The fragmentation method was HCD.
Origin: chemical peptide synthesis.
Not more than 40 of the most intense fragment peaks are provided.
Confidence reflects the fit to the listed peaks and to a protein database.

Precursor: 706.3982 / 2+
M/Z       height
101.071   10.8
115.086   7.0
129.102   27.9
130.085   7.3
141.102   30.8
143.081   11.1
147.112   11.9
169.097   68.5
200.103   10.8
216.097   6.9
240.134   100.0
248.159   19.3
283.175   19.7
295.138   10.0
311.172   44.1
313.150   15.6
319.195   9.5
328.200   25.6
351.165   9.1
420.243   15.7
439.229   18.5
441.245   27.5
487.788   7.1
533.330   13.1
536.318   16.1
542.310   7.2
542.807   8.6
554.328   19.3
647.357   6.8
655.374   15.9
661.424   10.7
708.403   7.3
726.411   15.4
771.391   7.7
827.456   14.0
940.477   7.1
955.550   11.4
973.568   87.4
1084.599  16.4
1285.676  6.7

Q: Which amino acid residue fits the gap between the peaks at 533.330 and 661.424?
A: Delta = 128.094; match: lysine (K) (residue mass 128.095).

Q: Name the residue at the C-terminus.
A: That is lysine (K).

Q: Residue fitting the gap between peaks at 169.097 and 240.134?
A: The residue matching the gap of 71.037 is alanine (A), residue mass 71.037.

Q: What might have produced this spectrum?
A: PAAAQPSQKITATK, 0.99

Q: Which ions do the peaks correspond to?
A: 240.134 = b3, 973.568 = y9, 169.097 = b2, 311.172 = b4, 141.102 = a2, 129.102 = y1-H2O, 441.245 = PSQK internal, 283.175 = a4, 554.328 = PSQKI internal, 248.159 = y2, 439.229 = b5, 1084.599 = y10-NH3, 655.374 = PSQKIT internal, 420.243 = y4, 313.150 = QPS internal, 533.330 = y5, 147.112 = y1, 955.550 = y9-H2O, 143.081 = AA internal, 200.103 = AQ internal, 101.071 = imm Q, 661.424 = y6, 295.138 = QPS-H2O internal, 319.195 = y3, 542.807 = y10-NH3++, 130.085 = y1-NH3, 542.310 = y10-H2O++, 115.086 = AA-CO internal, 216.097 = SQ internal

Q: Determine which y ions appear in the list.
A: y1, y2, y3, y4, y5, y6 and y9.